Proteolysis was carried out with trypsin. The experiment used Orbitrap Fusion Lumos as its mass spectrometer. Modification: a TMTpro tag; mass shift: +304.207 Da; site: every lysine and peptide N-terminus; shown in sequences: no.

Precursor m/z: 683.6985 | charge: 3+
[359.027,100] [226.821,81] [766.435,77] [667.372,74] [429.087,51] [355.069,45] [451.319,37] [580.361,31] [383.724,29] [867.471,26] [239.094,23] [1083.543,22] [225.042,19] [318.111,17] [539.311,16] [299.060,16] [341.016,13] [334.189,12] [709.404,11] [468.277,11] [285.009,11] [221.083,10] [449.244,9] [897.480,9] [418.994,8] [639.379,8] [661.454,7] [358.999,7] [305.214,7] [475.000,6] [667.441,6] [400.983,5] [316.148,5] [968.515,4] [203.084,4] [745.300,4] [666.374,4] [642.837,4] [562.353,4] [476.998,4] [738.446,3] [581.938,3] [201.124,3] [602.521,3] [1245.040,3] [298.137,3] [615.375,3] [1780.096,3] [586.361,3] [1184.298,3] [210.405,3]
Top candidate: YAQVMADVTGEQ[Deamidated]K
Estimated confidence: 0.99
Runners-up: none
Modifications: deamidation on Q12
Molecular formula: C77[13C]14H147N17[15N]4O29S
Theoretical neutral mass: 2048.0745 Da
Error: -0.4 ppm
Share of listed intensity explained: 43%
Cleavages seen: 11 of 12
Measured neutral mass: 2048.074 Da
Residues whose order the peaks leave open: T9-G10
Matched peaks: 766.435 b(4), 667.372 b(3), 451.319 y(1), 580.361 y(2), 867.471 y(5), 1083.543 b(7), 318.111 internal MAD, 539.311 b(2), 709.404 y(3), 468.277 b(1), 897.480 b(5), 639.379 a(3), 305.214 tag ion, 316.148 internal DVT, 968.515 b(6), 203.084 internal MA, 562.353 y(2)-18, 738.446 a(4), 201.124 internal VT, 298.137 internal DVT-18